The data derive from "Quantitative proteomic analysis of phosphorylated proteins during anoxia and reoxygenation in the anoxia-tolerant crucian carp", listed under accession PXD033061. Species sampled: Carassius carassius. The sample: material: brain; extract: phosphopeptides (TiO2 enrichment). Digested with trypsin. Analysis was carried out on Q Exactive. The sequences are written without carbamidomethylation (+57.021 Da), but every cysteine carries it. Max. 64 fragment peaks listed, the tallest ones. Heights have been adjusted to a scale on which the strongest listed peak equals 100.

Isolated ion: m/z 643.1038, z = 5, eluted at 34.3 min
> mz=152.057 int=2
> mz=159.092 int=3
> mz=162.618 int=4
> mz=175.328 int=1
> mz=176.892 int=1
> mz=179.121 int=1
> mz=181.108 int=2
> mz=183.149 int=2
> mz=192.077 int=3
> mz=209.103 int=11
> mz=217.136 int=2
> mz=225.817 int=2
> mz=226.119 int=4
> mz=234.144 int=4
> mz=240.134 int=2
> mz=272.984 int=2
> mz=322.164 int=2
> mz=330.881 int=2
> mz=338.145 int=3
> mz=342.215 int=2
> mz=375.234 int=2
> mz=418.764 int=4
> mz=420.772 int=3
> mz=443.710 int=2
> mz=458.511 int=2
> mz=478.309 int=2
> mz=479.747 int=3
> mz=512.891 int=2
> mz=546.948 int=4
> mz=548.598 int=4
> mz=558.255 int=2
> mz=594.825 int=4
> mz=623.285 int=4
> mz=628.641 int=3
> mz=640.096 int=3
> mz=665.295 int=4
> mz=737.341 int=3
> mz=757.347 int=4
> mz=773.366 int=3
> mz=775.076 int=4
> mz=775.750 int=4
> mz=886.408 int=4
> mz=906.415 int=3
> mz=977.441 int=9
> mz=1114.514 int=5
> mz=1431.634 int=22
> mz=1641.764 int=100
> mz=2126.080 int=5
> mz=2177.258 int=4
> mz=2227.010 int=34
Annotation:
234.14	y2 +SK
906.42	y7
977.44	y8 +A
1114.51	y9 +H
623.29	y10++ +M
1431.63	y11 +W
1641.76	y13 +PI
628.64	y15+++ +NK
2227.01	y18 +NND
209.10	b2 +AH
338.15	b3 +E
886.41	b8
443.71	b8++
181.11	a2
159.09	W immonium
Peptide call: AHEKEFGSVNNDNKPIWMHAEEREESK, probability 90%
Mods: none; Monoisotopic mass: 3210.4789 Da; Precursor mass error: +1.2 ppm; Residues the ladder does not order: A1-H2, K4-S8, N10-D12, N13-K14, P15-I16, E21-E25, S26-K27